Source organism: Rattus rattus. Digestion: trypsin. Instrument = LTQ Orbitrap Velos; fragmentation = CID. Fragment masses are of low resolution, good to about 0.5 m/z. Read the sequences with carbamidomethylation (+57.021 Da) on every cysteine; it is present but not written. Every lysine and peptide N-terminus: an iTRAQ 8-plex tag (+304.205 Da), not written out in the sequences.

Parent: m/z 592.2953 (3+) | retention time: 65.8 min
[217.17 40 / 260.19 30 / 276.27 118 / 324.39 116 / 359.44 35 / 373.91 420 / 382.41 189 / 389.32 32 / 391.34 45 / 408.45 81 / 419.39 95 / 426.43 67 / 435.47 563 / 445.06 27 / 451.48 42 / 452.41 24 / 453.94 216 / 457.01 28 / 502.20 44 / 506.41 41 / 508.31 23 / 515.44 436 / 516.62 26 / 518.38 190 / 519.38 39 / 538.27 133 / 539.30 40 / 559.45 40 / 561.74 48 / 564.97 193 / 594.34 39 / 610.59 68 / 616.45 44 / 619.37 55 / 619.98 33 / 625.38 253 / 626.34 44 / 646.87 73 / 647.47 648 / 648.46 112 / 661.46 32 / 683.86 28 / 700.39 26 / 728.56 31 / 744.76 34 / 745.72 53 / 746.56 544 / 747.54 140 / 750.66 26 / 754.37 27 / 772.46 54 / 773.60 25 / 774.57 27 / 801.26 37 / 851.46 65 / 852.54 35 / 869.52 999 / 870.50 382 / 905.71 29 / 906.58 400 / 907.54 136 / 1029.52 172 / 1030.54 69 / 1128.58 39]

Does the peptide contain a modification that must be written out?
No reportable modification.

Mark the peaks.
- y2, 276.27
- y4, 538.27
- y5, 625.38
- y6, 772.46
- y7, 869.52
- y7++, 435.47
- y8, 1029.52
- y8++, 515.44
- y9, 1128.58
- y9++, 564.97
- b1, 419.39
- b2, 518.38
- b3, 647.47
- b3++, 324.39
- b4, 746.56
- b4++, 373.91
- b5, 906.58
- b5++, 453.94
- b10++, 750.66
- y7-H2O, 851.46
- b4-H2O, 728.56
- b2 isotope, 519.38
- y4 isotope, 539.30
- y5 isotope, 626.34
- b3 isotope, 648.46
- b4 isotope, 747.54
- y6 isotope, 773.60
- y7-H2O isotope, 852.54
- y7 isotope, 870.50
- b5 isotope, 907.54
- y8 isotope, 1030.54

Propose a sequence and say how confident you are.
NVEVCPFSFDTR
Confidence: 0.99